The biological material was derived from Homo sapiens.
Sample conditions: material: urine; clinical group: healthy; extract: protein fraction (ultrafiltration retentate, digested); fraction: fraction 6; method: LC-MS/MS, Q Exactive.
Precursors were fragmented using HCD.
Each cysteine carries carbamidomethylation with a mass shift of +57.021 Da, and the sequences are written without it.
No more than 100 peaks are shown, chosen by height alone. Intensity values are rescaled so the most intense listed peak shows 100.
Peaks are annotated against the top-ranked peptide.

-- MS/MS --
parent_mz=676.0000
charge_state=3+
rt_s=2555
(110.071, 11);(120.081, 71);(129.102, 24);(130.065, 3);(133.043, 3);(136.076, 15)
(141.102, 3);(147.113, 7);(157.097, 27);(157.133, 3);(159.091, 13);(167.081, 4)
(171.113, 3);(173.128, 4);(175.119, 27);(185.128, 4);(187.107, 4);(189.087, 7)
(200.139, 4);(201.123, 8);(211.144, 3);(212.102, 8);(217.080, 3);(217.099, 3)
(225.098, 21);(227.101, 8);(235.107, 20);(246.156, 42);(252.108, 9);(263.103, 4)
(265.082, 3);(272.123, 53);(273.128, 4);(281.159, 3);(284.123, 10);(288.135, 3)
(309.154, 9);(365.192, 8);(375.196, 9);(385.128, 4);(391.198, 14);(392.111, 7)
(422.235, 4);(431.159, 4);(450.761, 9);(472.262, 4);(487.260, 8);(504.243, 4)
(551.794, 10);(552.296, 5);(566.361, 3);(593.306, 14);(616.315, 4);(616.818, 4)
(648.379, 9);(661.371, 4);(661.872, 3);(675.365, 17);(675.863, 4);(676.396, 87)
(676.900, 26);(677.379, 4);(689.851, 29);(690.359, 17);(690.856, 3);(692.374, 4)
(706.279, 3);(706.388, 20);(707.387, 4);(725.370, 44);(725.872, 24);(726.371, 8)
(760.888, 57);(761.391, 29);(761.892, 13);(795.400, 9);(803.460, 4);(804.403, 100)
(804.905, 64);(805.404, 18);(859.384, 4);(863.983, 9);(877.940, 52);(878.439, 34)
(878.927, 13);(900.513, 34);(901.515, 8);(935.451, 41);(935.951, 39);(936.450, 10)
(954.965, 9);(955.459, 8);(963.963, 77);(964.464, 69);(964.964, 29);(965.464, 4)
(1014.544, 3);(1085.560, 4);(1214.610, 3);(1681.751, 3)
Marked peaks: immonium F (120.081), a2 (129.102), b2 (157.097), internal-LS-CO (173.128), y1 (175.119), internal-LS (201.123), internal-FS-H2O (217.099), internal-FS (235.107), y2 (246.156), internal-DF (263.103), b3 (272.123), b3 M+1 (273.128), y3 (375.196), y4 (504.243), y9^2+ (551.794), y9^2+ M+1 (552.296), y10^2+ (616.315), y10^2+ M+1 (616.818), y11^2+ (689.851), y11^2+ M+1 (690.359), y11^2+ M+2 (690.856), y12^2+ (725.370), y12^2+ M+1 (725.872), y12^2+ M+2 (726.371), y13^2+ (760.888), y13^2+ M+1 (761.391), y13^2+ M+2 (761.892), y14-H2O^2+ (795.400), y14^2+ (804.403), y14^2+ M+1 (804.905), y14^2+ M+2 (805.404), y7-NH3 (859.384), y15^2+ (877.940), y15^2+ M+1 (878.439), y16^2+ (935.451), y16^2+ M+1 (935.951), y16^2+ M+2 (936.450), y17-H2O^2+ (954.965), y17-H2O^2+ M+1 (955.459), y17^2+ (963.963), y17^2+ M+1 (964.464), y17^2+ M+2 (964.964), y17^2+ M+3 (965.464), y9-NH3 (1085.560)
Top candidate: VGDFSAAFEILSREEEAR
Estimated confidence: near certain, 99%
Competing matches: n/a
Modified residues: none | Molecular formula: C88H136N24O31 | Precursor error: -1.1 ppm | Matched intensity: 69% | Species: Homo sapiens | Neutral mass: 2024.978 Da